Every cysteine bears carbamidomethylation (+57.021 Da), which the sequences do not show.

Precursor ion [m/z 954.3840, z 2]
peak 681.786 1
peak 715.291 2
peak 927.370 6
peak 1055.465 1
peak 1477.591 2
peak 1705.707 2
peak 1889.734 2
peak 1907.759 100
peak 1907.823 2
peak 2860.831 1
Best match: SDEVDCFKPDEGCGHR [0.90]
PTMs: only the fixed ones | Formula: C76H114N24O30S2 | Calculated mass: 1906.7574 Da | Share of listed intensity explained: 95% | Cleavages seen: 6 of 15 | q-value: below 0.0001 | Observed mass: 1906.753 Da
Matched peaks: 715.291 = y6, 927.370 = y8 +PD, 1055.465 = y9 +K, 681.786 = y11²⁺ +CF, 1477.591 = y12 +D, 1705.707 = y14 +EV, 1907.759 = parent

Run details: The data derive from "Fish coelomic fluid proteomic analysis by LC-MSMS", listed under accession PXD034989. Protease for the digest: trypsin. Analysis was carried out on timsTOF Pro.